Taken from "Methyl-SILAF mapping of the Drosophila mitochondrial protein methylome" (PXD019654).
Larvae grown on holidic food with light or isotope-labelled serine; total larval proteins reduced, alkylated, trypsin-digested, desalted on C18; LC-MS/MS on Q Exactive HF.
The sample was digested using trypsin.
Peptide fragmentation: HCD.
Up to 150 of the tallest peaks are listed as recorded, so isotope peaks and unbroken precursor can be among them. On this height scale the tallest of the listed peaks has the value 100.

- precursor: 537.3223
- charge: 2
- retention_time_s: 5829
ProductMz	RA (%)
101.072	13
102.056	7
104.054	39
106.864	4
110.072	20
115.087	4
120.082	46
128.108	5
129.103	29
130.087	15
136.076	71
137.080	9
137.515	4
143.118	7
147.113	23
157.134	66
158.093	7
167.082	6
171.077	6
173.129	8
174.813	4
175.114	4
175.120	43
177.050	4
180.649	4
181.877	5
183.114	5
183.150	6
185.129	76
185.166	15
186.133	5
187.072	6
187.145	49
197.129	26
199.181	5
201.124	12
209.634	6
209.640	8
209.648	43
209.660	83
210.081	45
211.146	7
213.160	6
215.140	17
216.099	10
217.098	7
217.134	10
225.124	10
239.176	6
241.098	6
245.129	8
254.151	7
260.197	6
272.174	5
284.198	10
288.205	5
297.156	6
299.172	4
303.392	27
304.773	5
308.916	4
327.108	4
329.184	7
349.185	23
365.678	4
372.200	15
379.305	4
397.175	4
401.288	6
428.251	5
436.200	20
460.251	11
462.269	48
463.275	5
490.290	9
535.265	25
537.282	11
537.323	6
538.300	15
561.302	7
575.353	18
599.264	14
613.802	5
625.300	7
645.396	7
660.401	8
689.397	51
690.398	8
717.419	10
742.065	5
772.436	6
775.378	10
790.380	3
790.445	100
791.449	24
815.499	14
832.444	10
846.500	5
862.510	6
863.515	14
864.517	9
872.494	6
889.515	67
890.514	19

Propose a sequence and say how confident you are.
{"ALVTNLISSR": "firm"}

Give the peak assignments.
157.134 a2, 158.093 y1-NH3, 175.120 y1, 185.129 b2, 186.133 b2+i, 284.198 b3, 329.184 internal TNL, 349.185 y3, 428.251 internal LVTN, 462.269 y4, 463.275 y4+i, 537.323 precursor(2+), 575.353 y5, 689.397 y6, 690.398 y6+i, 772.436 y7-H2O, 790.445 y7, 791.449 y7+i, 872.494 y8-NH3, 889.515 y8, 890.514 y8+i

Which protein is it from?
DEAD box protein 21E2 (Dbp21E2, Q9VPT3), residues 466 to 475.

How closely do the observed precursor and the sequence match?
Theory gives m/z 537.3193; the error is then +5.6 ppm.

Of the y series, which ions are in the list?
y1, y3, y4, y5, y6, y7 and y8.